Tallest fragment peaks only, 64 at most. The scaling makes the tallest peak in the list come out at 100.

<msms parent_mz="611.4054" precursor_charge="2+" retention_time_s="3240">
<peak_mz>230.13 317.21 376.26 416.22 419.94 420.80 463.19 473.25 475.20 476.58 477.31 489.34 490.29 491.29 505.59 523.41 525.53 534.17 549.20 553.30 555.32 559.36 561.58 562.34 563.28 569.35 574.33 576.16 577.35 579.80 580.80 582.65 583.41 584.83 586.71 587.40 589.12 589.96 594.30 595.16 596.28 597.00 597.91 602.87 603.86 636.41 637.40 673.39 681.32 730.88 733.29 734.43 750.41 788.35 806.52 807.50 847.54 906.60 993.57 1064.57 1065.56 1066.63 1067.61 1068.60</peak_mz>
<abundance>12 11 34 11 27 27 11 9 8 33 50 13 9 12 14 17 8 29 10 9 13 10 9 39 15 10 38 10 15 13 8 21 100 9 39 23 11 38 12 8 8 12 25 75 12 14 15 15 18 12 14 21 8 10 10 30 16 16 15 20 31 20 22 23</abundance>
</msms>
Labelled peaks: [(376.26, "y1 +K[+229.1629]"), (489.34, "y2 +I"), (636.41, "y3 +F"), (806.52, "y5 +GL"), (317.21, "b1 +[+229.1629]-S"), (416.22, "b2 +V"), (473.25, "b3 +G"), (733.29, "b5 +LF"), (602.87, "parent-H2O(2+)")]
Putative peptide: [+229.1629]-SVGLFIK[+229.1629]
Reliability: 0.90
Not ruled out: none
PTMs: a TMT 6/10/11-plex tag on the N-terminus and a TMT 6/10/11-plex tag on K7; Theoretical neutral mass: 1220.7898 Da; Share of listed intensity explained: 15%; Bond coverage: 6 of 6; Organism: Mus musculus; Residues whose order the peaks leave open: none

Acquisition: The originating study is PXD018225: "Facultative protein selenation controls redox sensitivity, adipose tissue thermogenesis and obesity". Taxonomy: Mus musculus. Proteolysis: trypsin. For these measurements the instrument was LTQ Orbitrap Velos and fragmentation was done by CID. Expect fragment mass errors of up to 0.5 m/z.